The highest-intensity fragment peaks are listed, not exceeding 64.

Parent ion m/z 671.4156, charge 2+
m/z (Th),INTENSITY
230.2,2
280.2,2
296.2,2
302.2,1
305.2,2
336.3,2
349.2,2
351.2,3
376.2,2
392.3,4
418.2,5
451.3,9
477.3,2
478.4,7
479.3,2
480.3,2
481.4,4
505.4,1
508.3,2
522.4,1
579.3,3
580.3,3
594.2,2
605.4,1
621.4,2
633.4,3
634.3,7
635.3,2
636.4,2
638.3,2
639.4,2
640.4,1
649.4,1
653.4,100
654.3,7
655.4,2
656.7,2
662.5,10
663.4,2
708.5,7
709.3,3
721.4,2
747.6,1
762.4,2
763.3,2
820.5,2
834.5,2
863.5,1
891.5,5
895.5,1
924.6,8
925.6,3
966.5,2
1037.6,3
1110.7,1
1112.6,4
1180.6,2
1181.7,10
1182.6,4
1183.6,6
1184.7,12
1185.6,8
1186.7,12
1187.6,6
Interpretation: (+304.21)-ISESGIK(+304.21), probability 80% / (+304.21)-LSTDVAK(+304.21), probability 5%
Precursor neutral mass: 1340.817 Da
What each peak is under the best match: 451.3 y1; 621.4 y3; 708.5 y4; 924.6 y6; 418.2 b1; 634.3 b3; 721.4 b4; 891.5 b6; 662.5 parent-H2O 2+; 635.3 b3 13C; 709.3 y4 13C; 925.6 y6 13C

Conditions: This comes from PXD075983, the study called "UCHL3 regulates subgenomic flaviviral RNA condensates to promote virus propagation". The biological material was derived from Homo sapiens. Sample details: strain: HEK293; material: streptavidin pulldown of cell lysate; extract: biotinylated proteins (BASU proximity labelling, streptavidin enrichment); mixed conditions: ZIKV sfRNA-BoxB or control RNA motif, Zika virus or mock infection. Digestion: trypsin. The mass spectrometer used was Q Exactive HF, with CID as the fragmentation method. Expect fragment mass errors of up to 0.5 m/z.